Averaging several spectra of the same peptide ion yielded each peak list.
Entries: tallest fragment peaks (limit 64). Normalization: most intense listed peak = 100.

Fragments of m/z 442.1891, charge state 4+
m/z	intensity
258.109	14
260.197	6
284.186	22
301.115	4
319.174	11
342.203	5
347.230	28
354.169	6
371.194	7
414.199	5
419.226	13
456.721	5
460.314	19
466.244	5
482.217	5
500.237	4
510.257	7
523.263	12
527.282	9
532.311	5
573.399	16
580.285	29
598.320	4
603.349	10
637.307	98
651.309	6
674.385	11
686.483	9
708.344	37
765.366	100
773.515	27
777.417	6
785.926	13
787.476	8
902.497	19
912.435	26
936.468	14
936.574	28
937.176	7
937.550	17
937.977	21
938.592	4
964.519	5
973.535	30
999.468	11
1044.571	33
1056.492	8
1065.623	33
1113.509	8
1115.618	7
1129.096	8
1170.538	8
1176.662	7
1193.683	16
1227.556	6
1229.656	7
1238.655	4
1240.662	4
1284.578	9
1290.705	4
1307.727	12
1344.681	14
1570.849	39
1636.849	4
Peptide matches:
#1 FSSC(+57.02)GGGGGSFGAGGGFGSR | 99%
Explained intensity: 39%
Peaks accounted for:
| m/z | ion |
|---|---|
| 319.174 | y3 |
| 456.721 | y10^2 |
| 466.244 | y4 |
| 500.237 | y11^2 |
| 523.263 | y5 |
| 580.285 | y6 |
| 637.307 | y7 |
| 708.344 | y8 |
| 765.366 | y9 |
| 912.435 | y10 |
| 999.468 | y11 |
| 1056.492 | y12 |
| 1113.509 | y13 |
| 1170.538 | y14 |
| 1227.556 | y15 |
| 1284.578 | y16 |

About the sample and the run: The analysed material came from Escherichia coli. Method used for fragmentation: HCD.